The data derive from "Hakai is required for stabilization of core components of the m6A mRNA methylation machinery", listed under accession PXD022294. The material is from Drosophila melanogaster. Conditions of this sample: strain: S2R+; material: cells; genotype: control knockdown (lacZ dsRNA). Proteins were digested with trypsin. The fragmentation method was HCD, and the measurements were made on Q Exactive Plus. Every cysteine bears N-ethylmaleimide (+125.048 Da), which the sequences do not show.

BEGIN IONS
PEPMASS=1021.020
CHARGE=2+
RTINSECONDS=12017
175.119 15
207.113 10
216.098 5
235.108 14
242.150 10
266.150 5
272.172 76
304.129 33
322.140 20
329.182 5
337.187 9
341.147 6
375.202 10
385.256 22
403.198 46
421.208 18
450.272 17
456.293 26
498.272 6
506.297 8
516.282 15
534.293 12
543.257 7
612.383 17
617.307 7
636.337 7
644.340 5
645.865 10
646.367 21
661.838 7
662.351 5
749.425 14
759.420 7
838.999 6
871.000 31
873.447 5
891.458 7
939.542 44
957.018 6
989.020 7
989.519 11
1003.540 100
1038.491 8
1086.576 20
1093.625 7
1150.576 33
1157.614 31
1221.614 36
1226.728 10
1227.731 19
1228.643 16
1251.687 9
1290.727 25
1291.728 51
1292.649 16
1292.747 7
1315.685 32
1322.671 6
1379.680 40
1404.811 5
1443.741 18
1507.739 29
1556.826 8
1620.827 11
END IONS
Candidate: SFSVLQSAAM[Oxidation]PFM[Oxidation]GVALPR
Certainty: 0.99
PTMs: oxidation on M10 and oxidation on M13
Chemical formula: C91H145N23O26S2
Matched intensity: 72%
Backbone bonds with an ion: 15 of 18
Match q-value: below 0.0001
Protein: Exportin-2 (Cse1, Q9XZU1)
Observed mass: 2040.025 Da
Peak identities: 175.119 is y1, 207.113 is a2, 216.098 is int QS, 235.108 is b2, 242.150 is int LQ, 272.172 is y2, 304.129 is b3-H2O, 322.140 is b3, 329.182 is int LQS, 385.256 is y3, 403.198 is b4-H2O, 421.208 is b4, 456.293 is y4, 506.297 is a5, 516.282 is b5-H2O, 534.293 is b5, 612.383 is y6, 644.340 is b6-H2O, 662.351 is b6, 759.420 is y7, 873.447 is b9-H2O, 891.458 is b9, 939.542 is y9-CH4SO, 989.020 is precursor-CH4SO(2+), 989.519 is precursor-CH4SO(2+) isotope, 1003.540 is y9, 1038.491 is b10, 1086.576 is y10-CH4SO, 1150.576 is y10, 1157.614 is y11-CH4SO, 1221.614 is y11, 1292.649 is y12, 1315.685 is y13-CH4SO, 1379.680 is y13, 1443.741 is y14-CH4SO, 1507.739 is y14, 1556.826 is y15-CH4SO, 1620.827 is y15